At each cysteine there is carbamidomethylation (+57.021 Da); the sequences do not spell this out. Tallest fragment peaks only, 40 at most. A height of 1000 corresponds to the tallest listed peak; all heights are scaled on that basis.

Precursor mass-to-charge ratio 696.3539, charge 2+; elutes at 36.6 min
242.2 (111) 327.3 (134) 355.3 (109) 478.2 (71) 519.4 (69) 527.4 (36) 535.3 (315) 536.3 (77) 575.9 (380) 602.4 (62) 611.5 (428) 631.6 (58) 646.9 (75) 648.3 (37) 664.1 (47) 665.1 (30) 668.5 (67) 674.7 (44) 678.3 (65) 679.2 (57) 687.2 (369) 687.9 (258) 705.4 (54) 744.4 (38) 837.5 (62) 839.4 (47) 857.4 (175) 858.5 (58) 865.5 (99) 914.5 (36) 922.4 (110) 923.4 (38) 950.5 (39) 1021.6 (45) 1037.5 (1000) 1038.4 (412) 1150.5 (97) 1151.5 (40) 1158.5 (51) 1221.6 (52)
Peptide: VAAIN(deam)GCGIGPFSK
Estimated probability: 98%
Mods: deamidation on N5
Theoretical neutral mass: 1390.6915 Da
Error: +1.3 ppm
Bonds covered: 11 of 13
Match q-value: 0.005
Peak assignments:
242.2 (111)[b3+] 327.3 (134)[a4+] 355.3 (109)[b4+] 478.2 (71)[y4+] 519.4 (69)[y10++] 527.4 (36)[b6+] 535.3 (315)[y5+] 536.3 (77)[y5+ 13C] 575.9 (380)[y11++] 602.4 (62)[y12-H2O++] 611.5 (428)[y12++] 631.6 (58)[?] 646.9 (75)[y13++] 648.3 (37)[y6+] 664.1 (47)[?] 665.1 (30)[?] 668.5 (67)[?] 674.7 (44)[?] 678.3 (65)[?] 679.2 (57)[?] 687.2 (369)[precursor-H2O++] 687.9 (258)[?] 705.4 (54)[y7+] 744.4 (38)[b8+] 837.5 (62)[?] 839.4 (47)[b9-H2O+] 857.4 (175)[b9+] 858.5 (58)[b9+ 13C] 865.5 (99)[y8+] 914.5 (36)[b10+] 922.4 (110)[y9+] 923.4 (38)[y9+ 13C] 950.5 (39)[?] 1021.6 (45)[?] 1037.5 (1000)[y10+] 1038.4 (412)[y10+ 13C] 1150.5 (97)[y11+] 1151.5 (40)[y11+ 13C] 1158.5 (51)[b12+] 1221.6 (52)[y12+]

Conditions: Fragmentation by CID; spectra measured on Orbitrap Fusion ETD. Fragment masses are of low resolution, good to about 0.5 m/z. These are synthetic peptides, not a digest.